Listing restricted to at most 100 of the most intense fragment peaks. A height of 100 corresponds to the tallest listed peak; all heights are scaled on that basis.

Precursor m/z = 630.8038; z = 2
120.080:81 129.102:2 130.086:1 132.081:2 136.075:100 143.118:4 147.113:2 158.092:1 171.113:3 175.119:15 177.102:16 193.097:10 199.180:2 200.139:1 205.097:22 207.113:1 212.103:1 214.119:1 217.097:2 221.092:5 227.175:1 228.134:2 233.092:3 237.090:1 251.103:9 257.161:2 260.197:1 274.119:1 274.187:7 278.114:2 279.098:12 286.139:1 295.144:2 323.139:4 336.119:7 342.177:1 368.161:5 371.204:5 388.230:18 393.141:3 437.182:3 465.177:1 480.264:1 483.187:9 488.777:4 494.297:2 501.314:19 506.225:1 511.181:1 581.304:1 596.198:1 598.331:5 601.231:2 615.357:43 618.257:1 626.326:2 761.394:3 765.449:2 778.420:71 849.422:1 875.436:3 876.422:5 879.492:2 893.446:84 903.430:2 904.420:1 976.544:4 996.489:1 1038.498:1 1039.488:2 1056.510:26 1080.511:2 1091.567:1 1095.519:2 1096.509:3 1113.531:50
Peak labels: y1 +R at 175.119, y2 +V at 274.187, y3 +N at 388.230, y4 +L at 501.314, y5 +N at 615.357, y6 +Y at 778.420, y7 +D at 893.446, y8 +Y at 1056.510, y9 +G at 1113.531, b2 +FG at 205.097, b3 +Y at 368.161, b4 +D at 483.187, y1-NH3 at 158.092, y2-NH3 at 257.161, y3-NH3 at 371.204, y5-NH3 at 598.331, y6-NH3 at 761.394, y7-H2O at 875.436, y7-NH3 at 876.422, y8-H2O at 1038.498, y8-NH3 at 1039.488, y9-H2O at 1095.519, y9-NH3 at 1096.509, b4-H2O at 465.177, a2 at 177.102, internal-GY-CO at 193.097, internal-NL-CO at 200.139, internal-NV at 214.119, internal-GY at 221.092, internal-NL at 228.134, internal-YD-CO at 251.103, internal-YN at 278.114, internal-YD at 279.098, internal-GYD at 336.119, internal-NLN at 342.177, internal-DYN at 393.141, internal-DYNL at 506.225, immonium F at 120.080, immonium Y at 136.075
Interpretation: FGYDYNLNVR
Conf.: 0.99
PTMs: none; Theoretical neutral mass: 1259.5935 Da; Mass error: -0.3 ppm; Explained intensity: 90%; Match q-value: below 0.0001; Measured neutral mass: 1259.593 Da; Order not shown by the fragments: none
Probable second peptide in the scan: GIDPNGTIYALK [z=2] - y1 at 147.113, b2 at 171.113, y2 at 260.197, b3 at 286.139, y4 at 494.297, y7 at 765.449, y8 at 879.492, y9 at 976.544, y10 at 1091.567

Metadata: Species: Prevotella intermedia ATCC 25611 = DSM 20706. Recorded for this sample: strain: ATCC 25611; medium: brain-heart infusion and tryptic soy broth with hemin, vitamin K and cysteine; time: 24 h growth. For digestion, trypsin was used. Run on Orbitrap Fusion Lumos.